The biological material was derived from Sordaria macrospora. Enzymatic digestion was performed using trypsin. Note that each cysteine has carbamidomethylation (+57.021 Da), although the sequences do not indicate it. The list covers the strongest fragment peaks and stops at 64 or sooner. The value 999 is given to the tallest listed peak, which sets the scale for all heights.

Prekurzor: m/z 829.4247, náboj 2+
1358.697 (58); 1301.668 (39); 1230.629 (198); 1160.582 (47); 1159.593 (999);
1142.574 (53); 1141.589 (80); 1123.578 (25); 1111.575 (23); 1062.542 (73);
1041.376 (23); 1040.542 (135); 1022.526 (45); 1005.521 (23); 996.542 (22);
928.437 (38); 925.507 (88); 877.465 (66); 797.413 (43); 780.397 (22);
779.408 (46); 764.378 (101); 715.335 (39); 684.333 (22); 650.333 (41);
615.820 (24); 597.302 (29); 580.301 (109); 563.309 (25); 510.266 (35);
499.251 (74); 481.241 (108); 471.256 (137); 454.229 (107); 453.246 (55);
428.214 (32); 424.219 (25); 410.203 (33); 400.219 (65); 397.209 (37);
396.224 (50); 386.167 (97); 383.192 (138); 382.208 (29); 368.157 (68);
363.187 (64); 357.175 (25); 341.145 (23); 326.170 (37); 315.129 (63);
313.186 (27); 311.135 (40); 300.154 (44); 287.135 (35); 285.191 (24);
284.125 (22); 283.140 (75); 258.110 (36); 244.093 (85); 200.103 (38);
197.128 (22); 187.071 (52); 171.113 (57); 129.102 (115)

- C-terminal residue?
  Threonine (T)

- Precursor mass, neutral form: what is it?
  1656.835 Da, obtained as 2 × (m/z − 1.00728).

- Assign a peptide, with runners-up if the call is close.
  1. LGEGAAPGQINSSLKDT - 99%

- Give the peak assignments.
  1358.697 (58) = y14; 1301.668 (39) = y13; 1230.629 (198) = y12; 1160.582 (47) = none; 1159.593 (999) = y11;
1142.574 (53) = y11-NH3; 1141.589 (80) = y11-H2O; 1123.578 (25) = none; 1111.575 (23) = none; 1062.542 (73) = y10;
1041.376 (23) = none; 1040.542 (135) = none; 1022.526 (45) = none; 1005.521 (23) = y9; 996.542 (22) = none;
928.437 (38) = none; 925.507 (88) = none; 877.465 (66) = y8; 797.413 (43) = none; 780.397 (22) = none;
779.408 (46) = none; 764.378 (101) = y7; 715.335 (39) = none; 684.333 (22) = none; 650.333 (41) = y6;
615.820 (24) = y12^2+; 597.302 (29) = internal-PGQINS; 580.301 (109) = y11^2+; 563.309 (25) = y5; 510.266 (35) = internal-PGQIN;
499.251 (74) = b6; 481.241 (108) = b6-H2O; 471.256 (137) = a6; 454.229 (107) = none; 453.246 (55) = none;
428.214 (32) = b5; 424.219 (25) = none; 410.203 (33) = b5-H2O; 400.219 (65) = a5; 397.209 (37) = none;
396.224 (50) = internal-PGQI; 386.167 (97) = none; 383.192 (138) = none; 382.208 (29) = none; 368.157 (68) = none;
363.187 (64) = y3; 357.175 (25) = b4; 341.145 (23) = none; 326.170 (37) = none; 315.129 (63) = internal-GEGA;
313.186 (27) = none; 311.135 (40) = none; 300.154 (44) = b3; 287.135 (35) = none; 285.191 (24) = none;
284.125 (22) = none; 283.140 (75) = internal-PGQ; 258.110 (36) = internal-EGA; 244.093 (85) = internal-GEG; 200.103 (38) = internal-GAA;
197.128 (22) = none; 187.071 (52) = internal-GE; 171.113 (57) = b2; 129.102 (115) = none